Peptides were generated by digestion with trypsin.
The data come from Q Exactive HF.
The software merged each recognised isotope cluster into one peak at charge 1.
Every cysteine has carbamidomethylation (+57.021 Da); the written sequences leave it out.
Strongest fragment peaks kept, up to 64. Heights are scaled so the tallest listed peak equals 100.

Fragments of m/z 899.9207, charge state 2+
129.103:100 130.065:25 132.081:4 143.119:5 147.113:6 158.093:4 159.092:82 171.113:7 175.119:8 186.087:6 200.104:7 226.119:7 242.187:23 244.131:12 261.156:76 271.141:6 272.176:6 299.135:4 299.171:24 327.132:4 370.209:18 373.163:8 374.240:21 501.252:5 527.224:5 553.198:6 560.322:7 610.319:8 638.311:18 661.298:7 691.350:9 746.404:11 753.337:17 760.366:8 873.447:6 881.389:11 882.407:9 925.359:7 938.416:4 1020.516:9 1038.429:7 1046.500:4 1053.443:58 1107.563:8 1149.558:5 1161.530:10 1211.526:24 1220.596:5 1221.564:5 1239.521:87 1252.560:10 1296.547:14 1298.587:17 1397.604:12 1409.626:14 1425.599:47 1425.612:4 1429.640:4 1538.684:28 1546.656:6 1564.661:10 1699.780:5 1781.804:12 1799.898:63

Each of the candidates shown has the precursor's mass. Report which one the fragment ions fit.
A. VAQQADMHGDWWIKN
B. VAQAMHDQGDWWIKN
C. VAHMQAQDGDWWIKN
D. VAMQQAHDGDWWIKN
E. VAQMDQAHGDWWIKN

Selected: B, VAQAMHDQGDWWIKN.

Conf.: high
Ion assignments:
m/z 143.12: a(2)
m/z 158.09: internal QG-28
m/z 159.09: imm. W
m/z 171.11: b(2)
m/z 186.09: internal QG
m/z 200.10: internal AQ
m/z 242.19: internal IK
m/z 244.13: y(2)-17
m/z 261.16: y(2)
m/z 271.14: internal AQA
m/z 299.17: b(3)
m/z 370.21: b(4)
m/z 373.16: internal WW
m/z 374.24: y(3)
m/z 501.25: b(5)
m/z 527.22: b(10)^2
m/z 560.32: y(4)
m/z 638.31: b(6)
m/z 746.40: y(5)
m/z 753.34: b(7)
m/z 881.39: b(8)
m/z 938.42: b(9)
m/z 1046.50: y(8)
m/z 1053.44: b(10)
m/z 1161.53: y(9)
m/z 1211.53: a(11)
m/z 1239.52: b(11)
m/z 1298.59: y(10)
m/z 1397.60: a(12)
m/z 1425.60: b(12)
m/z 1429.64: y(11)
m/z 1538.68: b(13)
m/z 1699.78: y(14)